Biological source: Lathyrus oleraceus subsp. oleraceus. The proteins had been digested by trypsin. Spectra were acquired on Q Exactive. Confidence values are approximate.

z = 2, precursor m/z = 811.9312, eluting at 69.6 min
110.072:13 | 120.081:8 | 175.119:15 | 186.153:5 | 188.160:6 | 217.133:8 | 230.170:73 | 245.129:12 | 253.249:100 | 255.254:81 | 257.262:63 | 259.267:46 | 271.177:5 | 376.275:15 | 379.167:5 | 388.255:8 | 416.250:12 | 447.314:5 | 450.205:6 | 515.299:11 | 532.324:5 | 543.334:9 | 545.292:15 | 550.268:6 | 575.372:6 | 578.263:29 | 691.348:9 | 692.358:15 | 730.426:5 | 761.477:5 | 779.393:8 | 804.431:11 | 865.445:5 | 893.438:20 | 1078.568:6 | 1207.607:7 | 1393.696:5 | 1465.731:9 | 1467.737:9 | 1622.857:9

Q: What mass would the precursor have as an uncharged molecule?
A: 1621.848 Da [(m/z − 1.00728) × 2].

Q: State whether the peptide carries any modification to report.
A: Yes, this peptide has a TMT 6/10/11-plex tag on the N-terminus.

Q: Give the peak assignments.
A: tag ion = 230.17, b5+ = 893.44, y1+ = 175.12, b3+ = 692.36, b2+ = 545.29, b1+ = 416.25, y4-NH3+ = 515.30, parent+ = 1622.86, imm. F = 120.08, a1+ = 388.26, b4+ = 779.39, y10+ = 1207.61, y9+ = 1078.57, y6+ = 730.43, y4+ = 532.32, y2-NH3+ = 271.18, a5+ = 865.45

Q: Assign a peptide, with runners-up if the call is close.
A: (+229.16)-WEFSNPTPFIR 99%

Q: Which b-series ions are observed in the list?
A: b1, b2, b3, b4 and b5.

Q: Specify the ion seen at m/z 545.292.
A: m/z: 545.292 | Ion: b2+ | Description: the first 2 residues (WE), charge 1+

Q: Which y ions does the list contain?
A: y1, y4, y6, y9 and y10.